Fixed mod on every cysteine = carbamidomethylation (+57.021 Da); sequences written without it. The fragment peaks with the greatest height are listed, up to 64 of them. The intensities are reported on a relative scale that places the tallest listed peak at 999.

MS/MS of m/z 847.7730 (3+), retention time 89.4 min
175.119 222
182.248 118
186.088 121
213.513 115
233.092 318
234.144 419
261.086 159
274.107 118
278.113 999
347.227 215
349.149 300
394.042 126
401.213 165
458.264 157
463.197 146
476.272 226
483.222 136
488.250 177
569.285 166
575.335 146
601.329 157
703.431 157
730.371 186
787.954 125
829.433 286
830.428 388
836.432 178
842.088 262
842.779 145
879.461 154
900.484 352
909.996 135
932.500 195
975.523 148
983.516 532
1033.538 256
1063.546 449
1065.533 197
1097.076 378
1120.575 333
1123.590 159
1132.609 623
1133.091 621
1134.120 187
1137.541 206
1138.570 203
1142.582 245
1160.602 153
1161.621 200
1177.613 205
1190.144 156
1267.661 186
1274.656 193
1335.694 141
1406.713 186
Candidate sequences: {"YNANIFRPAINFSTNDKVEISK": "99%"}
PTMs: none | Elemental formula: C114H177N31O35 | Calculated mass: 2540.3023 Da | Precursor error: -2.0 ppm | Matched intensity: 53% | Bond coverage: 16 of 21 | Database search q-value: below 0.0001 | From protein: Bacteriocin-associated integral membrane protein (BATR1942_20270, A0ABM5M486) | Position in protein: 68-89 | Species: Bacillus atrophaeus | Residues the ladder does not order: Y1-N2, P8-I10, N15-D16, S21-K22
Marked peaks:
- b2, 278.11
- y20++, 1132.61
- y17++, 983.52
- y2, 234.14
- y19++, 1097.08
- y10, 1120.58
- b3, 349.15
- precursor-NH3+++, 842.09
- y9, 1033.54
- b10-H2O, 1142.58
- y4, 476.27
- y3, 347.23
- y8, 932.50
- b11, 1274.66
- y11, 1267.66
- y7-NH3++, 401.21
- b2-NH3, 261.09
- y20-H2O++, 1123.59
- y6, 703.43
- y4-H2O, 458.26
- b7, 879.46
- b10, 1160.60
- b4, 463.20
- y5, 575.34
- y16++, 910.00
- int NA, 186.09

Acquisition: Sample origin: Bacillus atrophaeus ATCC 9372. Experimental condition: strain: ATCC 9372; material: spores; extract: SDS-PAGE single band, trypsin digest. Cleaved with trypsin. These spectra were measured on Q Exactive HF.